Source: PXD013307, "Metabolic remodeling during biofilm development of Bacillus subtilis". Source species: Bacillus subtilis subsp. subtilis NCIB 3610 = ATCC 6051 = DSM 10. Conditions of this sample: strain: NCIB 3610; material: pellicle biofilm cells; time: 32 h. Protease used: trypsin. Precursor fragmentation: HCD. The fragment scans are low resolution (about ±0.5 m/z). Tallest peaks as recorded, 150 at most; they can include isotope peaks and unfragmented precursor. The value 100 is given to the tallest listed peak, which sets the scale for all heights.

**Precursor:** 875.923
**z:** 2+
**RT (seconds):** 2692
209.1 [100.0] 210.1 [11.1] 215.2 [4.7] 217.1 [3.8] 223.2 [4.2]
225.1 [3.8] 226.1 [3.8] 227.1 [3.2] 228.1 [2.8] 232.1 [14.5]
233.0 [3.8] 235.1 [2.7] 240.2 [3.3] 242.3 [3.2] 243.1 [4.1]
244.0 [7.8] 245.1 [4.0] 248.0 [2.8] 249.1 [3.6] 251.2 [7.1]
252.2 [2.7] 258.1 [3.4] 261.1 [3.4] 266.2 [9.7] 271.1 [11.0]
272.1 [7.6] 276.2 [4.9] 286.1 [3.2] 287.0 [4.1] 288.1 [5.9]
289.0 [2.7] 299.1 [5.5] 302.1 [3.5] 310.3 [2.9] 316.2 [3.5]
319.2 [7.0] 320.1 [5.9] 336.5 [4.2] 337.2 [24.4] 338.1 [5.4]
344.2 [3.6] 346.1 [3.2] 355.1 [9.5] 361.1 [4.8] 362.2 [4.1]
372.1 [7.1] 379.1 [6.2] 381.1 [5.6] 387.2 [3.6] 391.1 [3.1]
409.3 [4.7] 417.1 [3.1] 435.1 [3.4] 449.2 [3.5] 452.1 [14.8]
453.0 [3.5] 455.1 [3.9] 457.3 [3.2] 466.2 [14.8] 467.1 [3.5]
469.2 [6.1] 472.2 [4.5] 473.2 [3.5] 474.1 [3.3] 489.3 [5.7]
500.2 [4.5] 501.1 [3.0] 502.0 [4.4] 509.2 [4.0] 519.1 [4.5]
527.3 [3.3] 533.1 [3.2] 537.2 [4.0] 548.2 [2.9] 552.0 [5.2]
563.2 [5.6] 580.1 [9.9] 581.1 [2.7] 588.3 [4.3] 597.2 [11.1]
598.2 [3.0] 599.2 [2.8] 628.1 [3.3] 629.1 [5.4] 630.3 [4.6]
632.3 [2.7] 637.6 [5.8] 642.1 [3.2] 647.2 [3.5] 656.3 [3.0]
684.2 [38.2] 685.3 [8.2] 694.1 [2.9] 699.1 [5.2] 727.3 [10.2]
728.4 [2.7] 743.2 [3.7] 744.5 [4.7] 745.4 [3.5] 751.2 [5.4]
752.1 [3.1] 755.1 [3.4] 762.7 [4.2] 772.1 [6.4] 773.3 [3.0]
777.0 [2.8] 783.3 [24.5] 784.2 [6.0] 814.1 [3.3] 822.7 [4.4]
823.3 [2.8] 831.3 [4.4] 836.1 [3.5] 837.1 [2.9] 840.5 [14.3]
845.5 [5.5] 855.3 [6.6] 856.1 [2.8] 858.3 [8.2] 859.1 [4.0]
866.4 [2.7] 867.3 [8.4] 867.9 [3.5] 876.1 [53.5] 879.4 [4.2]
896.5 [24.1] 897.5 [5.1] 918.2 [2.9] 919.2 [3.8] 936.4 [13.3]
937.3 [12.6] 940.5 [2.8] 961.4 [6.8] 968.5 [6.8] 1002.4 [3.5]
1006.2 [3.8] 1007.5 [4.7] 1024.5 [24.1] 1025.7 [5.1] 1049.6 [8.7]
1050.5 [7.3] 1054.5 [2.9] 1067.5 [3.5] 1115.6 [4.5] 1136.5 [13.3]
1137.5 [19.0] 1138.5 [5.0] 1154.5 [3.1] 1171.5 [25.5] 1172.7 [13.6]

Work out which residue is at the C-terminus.
Arginine [R].

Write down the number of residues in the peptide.
The peptide is 15 residues long.

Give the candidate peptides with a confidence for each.
AHQDQFQLVSMSFGR
Estimated confidence: 0.99

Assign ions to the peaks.
| m/z | ion |
|---|---|
| 209.1 | b2 |
| 232.1 | y2 |
| 319.2 | b3-H2O |
| 337.2 | b3 |
| 379.1 | y3 |
| 435.1 | b4-NH3 |
| 452.1 | b4 |
| 453.0 | b4 13C |
| 466.2 | y4 |
| 467.1 | y4 13C |
| 563.2 | b5-NH3 |
| 580.1 | b5 |
| 581.1 | b5 13C |
| 597.2 | y5 |
| 598.2 | y5 13C |
| 684.2 | y6 |
| 685.3 | y6 13C |
| 727.3 | b6 |
| 728.4 | b6 13C |
| 783.3 | y7 |
| 784.2 | y7 13C |
| 840.5 | y14++ |
| 855.3 | b7 |
| 856.1 | b7 13C |
| 896.5 | y8 |
| 897.5 | y8 13C |
| 1007.5 | y9-NH3 |
| 1024.5 | y9 |
| 1025.7 | y9 13C |
| 1049.6 | b9-H2O |
| 1067.5 | b9 |
| 1136.5 | b10-H2O |
| 1137.5 | b10-NH3 |
| 1138.5 | b10-NH3 13C |
| 1171.5 | y10 |
| 1172.7 | y10 13C |

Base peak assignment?
At m/z 209.1 the ion is b2, which denotes the first 2 residues (AH), charge 1+.